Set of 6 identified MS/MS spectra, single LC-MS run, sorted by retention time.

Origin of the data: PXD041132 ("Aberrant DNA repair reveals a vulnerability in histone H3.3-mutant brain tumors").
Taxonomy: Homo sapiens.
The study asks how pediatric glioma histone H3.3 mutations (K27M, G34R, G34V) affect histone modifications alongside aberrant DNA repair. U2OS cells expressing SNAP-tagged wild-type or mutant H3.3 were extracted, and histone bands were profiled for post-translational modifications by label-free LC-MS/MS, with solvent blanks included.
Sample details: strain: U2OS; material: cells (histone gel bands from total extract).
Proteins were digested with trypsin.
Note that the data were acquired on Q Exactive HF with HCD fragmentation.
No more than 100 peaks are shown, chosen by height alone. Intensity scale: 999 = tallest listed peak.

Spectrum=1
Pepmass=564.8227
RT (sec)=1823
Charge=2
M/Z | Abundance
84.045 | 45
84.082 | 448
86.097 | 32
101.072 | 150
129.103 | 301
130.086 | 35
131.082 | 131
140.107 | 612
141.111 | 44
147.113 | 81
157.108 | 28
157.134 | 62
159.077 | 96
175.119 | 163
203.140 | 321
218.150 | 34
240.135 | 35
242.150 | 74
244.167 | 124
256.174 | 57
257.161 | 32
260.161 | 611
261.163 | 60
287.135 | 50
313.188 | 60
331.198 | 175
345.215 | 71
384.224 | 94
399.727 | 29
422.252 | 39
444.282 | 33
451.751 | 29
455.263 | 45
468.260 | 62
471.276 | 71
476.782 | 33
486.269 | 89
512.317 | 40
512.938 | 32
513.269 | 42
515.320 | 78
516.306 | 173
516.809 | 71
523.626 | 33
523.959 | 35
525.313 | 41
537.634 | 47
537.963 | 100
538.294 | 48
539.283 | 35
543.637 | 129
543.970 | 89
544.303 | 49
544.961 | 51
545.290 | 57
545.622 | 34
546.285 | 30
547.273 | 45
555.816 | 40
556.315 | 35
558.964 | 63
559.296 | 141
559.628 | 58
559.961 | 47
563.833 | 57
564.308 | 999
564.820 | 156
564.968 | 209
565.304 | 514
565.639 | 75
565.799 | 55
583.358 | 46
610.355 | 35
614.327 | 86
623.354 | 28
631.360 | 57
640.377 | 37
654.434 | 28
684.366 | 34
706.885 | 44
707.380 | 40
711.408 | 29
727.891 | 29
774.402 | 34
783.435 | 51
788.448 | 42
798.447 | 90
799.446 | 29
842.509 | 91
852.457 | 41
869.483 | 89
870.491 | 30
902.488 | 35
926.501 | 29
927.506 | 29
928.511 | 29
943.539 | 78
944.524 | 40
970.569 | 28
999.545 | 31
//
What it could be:
* IDQRTAISPK (very likely, 85%)
* another sequence or form (long shot, 15%)
Marked peaks: y1 at 147.11, y2 at 244.17, y3 at 331.20, y4 at 444.28, y5 at 515.32, b5 at 614.33, b7 at 798.45, b7++ at 399.73, y1-H2O at 129.10, y1-NH3 at 130.09, y3-H2O at 313.19, p-H2O++ at 555.82, p++ at 564.82, imm(Q-NH3) at 84.05, imm(K-NH3) at 84.08, imm(L/I) at 86.10, imm(Q) at 101.07, p-H2O++ iso1 at 556.32, b7 iso1 at 799.45

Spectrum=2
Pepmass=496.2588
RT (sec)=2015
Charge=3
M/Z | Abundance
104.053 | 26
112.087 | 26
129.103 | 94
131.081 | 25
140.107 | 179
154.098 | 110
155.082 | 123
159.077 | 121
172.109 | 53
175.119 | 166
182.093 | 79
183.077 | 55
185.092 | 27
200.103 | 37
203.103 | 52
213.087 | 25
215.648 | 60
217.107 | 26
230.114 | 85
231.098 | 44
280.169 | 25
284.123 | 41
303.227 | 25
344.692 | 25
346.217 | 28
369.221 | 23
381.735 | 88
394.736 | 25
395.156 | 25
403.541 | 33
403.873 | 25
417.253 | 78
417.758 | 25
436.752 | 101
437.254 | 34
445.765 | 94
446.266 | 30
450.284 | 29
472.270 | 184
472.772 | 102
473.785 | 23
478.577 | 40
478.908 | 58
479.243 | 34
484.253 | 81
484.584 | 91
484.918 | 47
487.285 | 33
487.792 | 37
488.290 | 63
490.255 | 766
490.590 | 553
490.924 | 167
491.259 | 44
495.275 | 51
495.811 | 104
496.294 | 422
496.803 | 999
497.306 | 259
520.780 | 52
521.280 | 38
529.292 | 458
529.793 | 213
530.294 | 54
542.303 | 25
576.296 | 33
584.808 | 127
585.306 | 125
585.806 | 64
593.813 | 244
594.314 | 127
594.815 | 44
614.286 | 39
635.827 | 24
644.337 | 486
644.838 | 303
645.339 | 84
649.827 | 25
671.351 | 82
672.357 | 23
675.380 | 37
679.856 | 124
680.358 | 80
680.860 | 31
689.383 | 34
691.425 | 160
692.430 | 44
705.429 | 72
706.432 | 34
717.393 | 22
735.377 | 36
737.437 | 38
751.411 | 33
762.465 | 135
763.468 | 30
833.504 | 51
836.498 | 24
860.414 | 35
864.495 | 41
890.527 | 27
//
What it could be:
* QATENAK[Propionyl]EEVRR (very likely, 90%)
Marked peaks: y1 at 175.12, y3++ at 215.65, y4++ at 280.17, y5++ at 344.69, y6++ at 436.75, y7++ at 472.27, y8++ at 529.29, y9++ at 593.81, y10++ at 644.34, y11++ at 679.86, b2 at 200.10, y4-NH3 at 542.30, y5-NH3 at 671.35, y8-NH3++ at 520.78, y9-H2O++ at 584.81, y10-NH3++ at 635.83, b2-H2O at 182.09, b2-NH3 at 183.08, b3-NH3 at 284.12, a2 at 172.11, p-H2O+++ at 490.26, internal TE-CO at 203.10, internal TE-H2O at 213.09, internal TE at 231.10, imm(R-NH3) at 112.09, y6++ iso1 at 437.25, y7++ iso1 at 472.77, p-H2O+++ iso1 at 490.59, p-H2O+++ iso2 at 490.92, p-H2O+++ iso3 at 491.26, y8-NH3++ iso1 at 521.28, y8++ iso1 at 529.79, y8++ iso2 at 530.29, y9-H2O++ iso1 at 585.31, y9-H2O++ iso2 at 585.81, y9++ iso1 at 594.31, y9++ iso2 at 594.82, y10++ iso1 at 644.84, y10++ iso2 at 645.34, y5-NH3 iso1 at 672.36, y11++ iso1 at 680.36, y11++ iso2 at 680.86

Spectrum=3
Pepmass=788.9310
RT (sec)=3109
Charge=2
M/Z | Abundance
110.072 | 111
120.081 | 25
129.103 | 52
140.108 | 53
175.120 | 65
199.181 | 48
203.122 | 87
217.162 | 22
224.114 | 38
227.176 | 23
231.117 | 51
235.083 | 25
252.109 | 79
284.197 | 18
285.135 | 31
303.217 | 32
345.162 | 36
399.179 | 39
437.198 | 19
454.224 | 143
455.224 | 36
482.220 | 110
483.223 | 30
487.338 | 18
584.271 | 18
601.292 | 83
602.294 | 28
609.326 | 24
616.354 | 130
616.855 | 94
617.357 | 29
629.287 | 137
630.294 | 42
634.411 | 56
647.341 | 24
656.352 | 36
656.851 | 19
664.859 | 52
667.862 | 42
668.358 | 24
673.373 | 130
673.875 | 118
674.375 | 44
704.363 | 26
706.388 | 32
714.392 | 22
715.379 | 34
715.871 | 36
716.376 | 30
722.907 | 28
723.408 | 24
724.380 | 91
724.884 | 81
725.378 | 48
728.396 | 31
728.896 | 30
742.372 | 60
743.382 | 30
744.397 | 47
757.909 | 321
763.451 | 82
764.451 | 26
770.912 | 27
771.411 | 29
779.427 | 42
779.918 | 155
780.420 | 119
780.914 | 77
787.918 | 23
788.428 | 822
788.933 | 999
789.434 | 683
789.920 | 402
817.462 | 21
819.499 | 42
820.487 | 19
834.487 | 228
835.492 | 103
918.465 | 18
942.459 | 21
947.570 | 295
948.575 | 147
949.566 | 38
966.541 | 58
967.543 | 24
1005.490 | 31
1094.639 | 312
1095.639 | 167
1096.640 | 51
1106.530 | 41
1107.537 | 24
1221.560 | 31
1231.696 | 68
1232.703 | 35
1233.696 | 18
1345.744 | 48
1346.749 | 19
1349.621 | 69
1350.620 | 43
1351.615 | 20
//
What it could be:
* MVNHFIAEFK[Propionyl]RK picked at isotope +1 (very likely, 90%)
Marked peaks: y2 at 303.22, y3 at 487.34, y4 at 634.41, y5 at 763.45, y6 at 834.49, y7 at 947.57, y8 at 1094.64, y9 at 1231.70, y9++ at 616.35, y10 at 1345.74, y10++ at 673.37, y11++ at 722.91, b2 at 231.12, b3 at 345.16, b4 at 482.22, b5 at 629.29, b6 at 742.37, b8 at 942.46, b11++ at 715.38, y1-H2O at 129.10, y6-NH3 at 817.46, y10-NH3++ at 664.86, y11-NH3++ at 714.39, a2 at 203.12, a4 at 454.22, a5 at 601.29, p-H2O++ at 779.43, p-NH3++ at 779.92, p++ at 788.43, internal NH-CO at 224.11, internal NH at 252.11, internal HF at 285.14, internal NHF at 399.18, imm(H) at 110.07, imm(F) at 120.08, a4 iso1 at 455.22, b4 iso1 at 483.22, a5 iso1 at 602.29, y9++ iso1 at 616.86, y9++ iso2 at 617.36, b5 iso1 at 630.29, y10++ iso1 at 673.88, y10++ iso2 at 674.38, y11++ iso1 at 723.41, b6 iso1 at 743.38, y5 iso1 at 764.45, p-NH3++ iso1 at 780.42, p-NH3++ iso2 at 780.91, p++ iso1 at 788.93, p++ iso2 at 789.43, y6 iso1 at 835.49, y7 iso1 at 948.58, y8 iso1 at 1095.64, y8 iso2 at 1096.64, y9 iso1 at 1232.70, y9 iso2 at 1233.70, y10 iso1 at 1346.75

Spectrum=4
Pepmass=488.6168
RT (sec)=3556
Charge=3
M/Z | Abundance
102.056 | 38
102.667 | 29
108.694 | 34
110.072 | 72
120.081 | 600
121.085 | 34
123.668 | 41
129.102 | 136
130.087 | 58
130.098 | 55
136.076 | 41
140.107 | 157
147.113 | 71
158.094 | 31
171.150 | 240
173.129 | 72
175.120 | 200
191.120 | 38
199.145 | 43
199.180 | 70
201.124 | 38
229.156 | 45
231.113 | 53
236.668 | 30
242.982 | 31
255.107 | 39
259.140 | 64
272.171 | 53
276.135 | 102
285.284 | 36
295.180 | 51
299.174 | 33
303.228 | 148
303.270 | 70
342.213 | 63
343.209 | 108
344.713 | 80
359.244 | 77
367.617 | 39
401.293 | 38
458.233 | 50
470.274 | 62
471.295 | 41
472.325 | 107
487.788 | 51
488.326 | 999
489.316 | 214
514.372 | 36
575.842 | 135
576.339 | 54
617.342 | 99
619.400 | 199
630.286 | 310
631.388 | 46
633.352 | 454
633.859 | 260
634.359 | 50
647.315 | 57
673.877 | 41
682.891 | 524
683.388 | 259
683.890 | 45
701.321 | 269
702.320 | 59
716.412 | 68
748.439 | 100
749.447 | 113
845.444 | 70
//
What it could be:
* VVDRFVEFLK[Propionyl]R (very likely, 90%)
Marked peaks: y1 at 175.12, y2 at 359.24, y3 at 472.33, y3++ at 236.67, y4 at 619.40, y5 at 748.44, y8++ at 575.84, y9++ at 633.35, y10++ at 682.89, b2 at 199.15, b4 at 470.27, b5 at 617.34, b6 at 716.41, y1-NH3 at 158.09, y2-NH3 at 342.21, a2 at 171.15, imm(E) at 102.06, imm(F) at 120.08, imm(F) iso1 at 121.09, y8++ iso1 at 576.34, y9++ iso1 at 633.86, y9++ iso2 at 634.36, y10++ iso1 at 683.39, y10++ iso2 at 683.89

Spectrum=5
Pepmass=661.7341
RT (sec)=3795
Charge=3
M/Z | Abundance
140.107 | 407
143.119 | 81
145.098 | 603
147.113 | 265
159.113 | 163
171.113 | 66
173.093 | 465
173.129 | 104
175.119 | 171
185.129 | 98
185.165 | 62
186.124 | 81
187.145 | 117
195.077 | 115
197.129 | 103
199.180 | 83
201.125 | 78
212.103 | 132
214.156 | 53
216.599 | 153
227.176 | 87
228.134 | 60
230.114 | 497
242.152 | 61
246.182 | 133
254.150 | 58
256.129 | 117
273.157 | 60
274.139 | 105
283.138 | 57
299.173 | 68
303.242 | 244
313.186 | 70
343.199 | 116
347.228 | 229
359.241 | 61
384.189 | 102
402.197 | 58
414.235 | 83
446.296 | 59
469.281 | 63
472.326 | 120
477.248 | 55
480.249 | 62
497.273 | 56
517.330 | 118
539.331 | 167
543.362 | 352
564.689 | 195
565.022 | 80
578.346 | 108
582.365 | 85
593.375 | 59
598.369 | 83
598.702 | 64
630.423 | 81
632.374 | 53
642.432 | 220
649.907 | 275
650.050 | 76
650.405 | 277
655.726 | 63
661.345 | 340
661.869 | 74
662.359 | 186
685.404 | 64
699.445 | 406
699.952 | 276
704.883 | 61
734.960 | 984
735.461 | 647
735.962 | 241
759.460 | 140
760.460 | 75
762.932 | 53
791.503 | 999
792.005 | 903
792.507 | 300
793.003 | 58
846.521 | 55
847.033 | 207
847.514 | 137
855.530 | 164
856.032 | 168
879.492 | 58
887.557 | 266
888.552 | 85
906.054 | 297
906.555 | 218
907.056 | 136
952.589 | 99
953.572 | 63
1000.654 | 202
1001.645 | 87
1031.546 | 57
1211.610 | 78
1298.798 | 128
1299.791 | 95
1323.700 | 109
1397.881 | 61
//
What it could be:
* TATQLAVNK[Propionyl]IKEIAVTVK (very likely, 90%)
Marked peaks: y1 at 147.11, y2 at 246.18, y3 at 347.23, y4 at 446.30, y5 at 517.33, y6 at 630.42, y7 at 759.46, y8 at 887.56, y9 at 1000.65, y11 at 1298.80, y11++ at 649.91, y12 at 1397.88, y12++ at 699.45, y13++ at 734.96, y14++ at 791.50, y15++ at 855.53, y16++ at 906.05, b2 at 173.09, b3 at 274.14, b4 at 402.20, y15-H2O++ at 846.52, b3-H2O at 256.13, b4-H2O at 384.19, b5-H2O at 497.27, a2 at 145.10, p-H2O+++ at 655.73, internal AV-CO at 143.12, internal AV at 171.11, internal VT-CO at 173.13, internal LA at 185.13, internal VT at 201.13, internal TQ-H2O at 212.10, internal QL-CO at 214.16, internal TQ at 230.11, internal QL at 242.15, internal NK[Propionyl] at 299.17, internal QLA at 313.19, internal TQL at 343.20, internal ATQL at 414.24, internal AVNK[Propionyl] at 469.28, y11++ iso1 at 650.41, y12++ iso1 at 699.95, y13++ iso1 at 735.46, y13++ iso2 at 735.96, y7 iso1 at 760.46, y14++ iso1 at 792.01, y14++ iso2 at 792.51, y14++ iso3 at 793.00, y15++ iso1 at 856.03, y16++ iso1 at 906.56, y16++ iso2 at 907.06, y11 iso1 at 1299.79

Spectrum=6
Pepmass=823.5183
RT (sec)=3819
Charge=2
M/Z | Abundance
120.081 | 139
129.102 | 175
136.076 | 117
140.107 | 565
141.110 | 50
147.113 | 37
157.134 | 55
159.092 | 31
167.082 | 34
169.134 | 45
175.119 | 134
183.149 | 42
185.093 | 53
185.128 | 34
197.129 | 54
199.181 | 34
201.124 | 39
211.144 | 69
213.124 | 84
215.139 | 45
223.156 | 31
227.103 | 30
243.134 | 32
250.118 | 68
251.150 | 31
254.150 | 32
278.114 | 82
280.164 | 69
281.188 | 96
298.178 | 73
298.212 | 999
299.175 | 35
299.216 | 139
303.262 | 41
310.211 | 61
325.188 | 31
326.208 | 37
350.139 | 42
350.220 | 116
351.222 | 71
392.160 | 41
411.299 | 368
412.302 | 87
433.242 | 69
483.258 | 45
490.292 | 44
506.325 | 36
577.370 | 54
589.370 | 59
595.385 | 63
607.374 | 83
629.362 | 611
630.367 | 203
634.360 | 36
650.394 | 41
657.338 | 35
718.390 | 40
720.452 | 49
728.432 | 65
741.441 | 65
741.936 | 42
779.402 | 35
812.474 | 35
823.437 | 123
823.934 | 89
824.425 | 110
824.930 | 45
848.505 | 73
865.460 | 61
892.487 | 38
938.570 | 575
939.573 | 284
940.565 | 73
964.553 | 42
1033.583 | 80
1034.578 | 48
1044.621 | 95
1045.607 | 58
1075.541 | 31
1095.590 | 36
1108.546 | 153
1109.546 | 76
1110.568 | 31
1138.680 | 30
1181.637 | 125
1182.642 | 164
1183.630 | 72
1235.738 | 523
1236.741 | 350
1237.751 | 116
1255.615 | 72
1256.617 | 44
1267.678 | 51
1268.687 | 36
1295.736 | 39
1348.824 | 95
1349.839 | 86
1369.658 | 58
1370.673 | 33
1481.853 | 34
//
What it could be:
* LK[Propionyl]LPSIPLVPVSAQK (very likely, 90%)
Marked peaks: y1 at 147.11, y4 at 433.24, y6 at 629.36, y7 at 728.43, y9 at 938.57, y11 at 1138.68, y12 at 1235.74, y13 at 1348.82, b2 at 298.21, b3 at 411.30, b5 at 595.39, y1-H2O at 129.10, b2-NH3 at 281.19, b5-H2O at 577.37, internal PS-H2O at 167.08, internal VP-CO at 169.13, internal LP-CO at 183.15, internal PS at 185.09, internal VP at 197.13, internal SI at 201.12, internal LP at 211.14, internal LPS-H2O at 280.16, internal LPS at 298.18, internal PLV at 310.21, internal PVSAQ at 483.26, b2 iso1 at 299.22, b3 iso1 at 412.30, y6 iso1 at 630.37, y9 iso1 at 939.57, y12 iso1 at 1236.74, y12 iso2 at 1237.75, y13 iso1 at 1349.84